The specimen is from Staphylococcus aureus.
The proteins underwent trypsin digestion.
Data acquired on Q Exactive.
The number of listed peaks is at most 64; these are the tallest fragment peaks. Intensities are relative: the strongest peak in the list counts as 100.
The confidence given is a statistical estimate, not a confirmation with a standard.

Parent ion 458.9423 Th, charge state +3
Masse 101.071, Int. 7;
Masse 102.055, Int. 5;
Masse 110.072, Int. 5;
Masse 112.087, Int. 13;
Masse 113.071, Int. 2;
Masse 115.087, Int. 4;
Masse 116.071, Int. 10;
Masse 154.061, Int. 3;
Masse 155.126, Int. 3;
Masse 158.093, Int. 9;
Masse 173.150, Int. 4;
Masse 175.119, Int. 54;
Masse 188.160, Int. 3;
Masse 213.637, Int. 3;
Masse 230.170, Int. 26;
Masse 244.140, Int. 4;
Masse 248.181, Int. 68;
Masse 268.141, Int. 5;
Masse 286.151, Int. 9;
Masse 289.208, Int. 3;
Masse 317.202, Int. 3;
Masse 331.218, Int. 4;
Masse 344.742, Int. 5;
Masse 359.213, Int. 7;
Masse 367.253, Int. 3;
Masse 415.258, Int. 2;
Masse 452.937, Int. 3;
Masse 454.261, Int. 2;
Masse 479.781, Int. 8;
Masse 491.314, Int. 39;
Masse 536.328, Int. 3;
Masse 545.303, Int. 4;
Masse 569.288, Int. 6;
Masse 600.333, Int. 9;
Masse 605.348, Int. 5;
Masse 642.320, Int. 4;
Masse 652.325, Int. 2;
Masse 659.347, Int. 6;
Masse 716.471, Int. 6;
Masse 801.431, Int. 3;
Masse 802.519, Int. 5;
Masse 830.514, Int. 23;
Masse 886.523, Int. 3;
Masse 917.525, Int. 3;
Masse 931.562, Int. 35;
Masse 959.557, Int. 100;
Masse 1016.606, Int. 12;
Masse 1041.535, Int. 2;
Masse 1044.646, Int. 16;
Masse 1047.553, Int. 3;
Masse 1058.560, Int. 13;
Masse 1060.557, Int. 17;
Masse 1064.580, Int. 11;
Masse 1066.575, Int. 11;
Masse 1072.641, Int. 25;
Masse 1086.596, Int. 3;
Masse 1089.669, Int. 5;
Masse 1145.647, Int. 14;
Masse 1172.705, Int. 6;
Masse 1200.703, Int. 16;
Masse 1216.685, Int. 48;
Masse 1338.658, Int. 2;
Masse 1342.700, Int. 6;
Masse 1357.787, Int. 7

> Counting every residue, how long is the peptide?
7 residues in total.

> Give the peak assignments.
{"175.119": "y1 +R", "545.303": "y4 +EIQ", "659.347": "y5 +N", "1016.606": "y6 +K(tmt)", "359.213": "b1 +(tmt)-E", "716.471": "b2 +K(tmt)", "830.514": "b3 +N", "959.557": "b4 +E", "1072.641": "b5 +I", "1200.703": "b6 +Q", "158.093": "y1-17", "286.151": "y2-17", "642.320": "y5-17", "331.218": "a1", "802.519": "a3", "931.562": "a4", "1044.646": "a5", "1172.705": "a6", "452.937": "precursor-18^3", "101.071": "Imm-Q", "102.055": "Imm-E", "112.087": "Imm-R-17", "230.170": "tag ion"}

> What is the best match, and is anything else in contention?
(tmt)-EK(tmt)NEIQR
Reliability: 99%

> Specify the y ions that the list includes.
y1, y4, y5 and y6.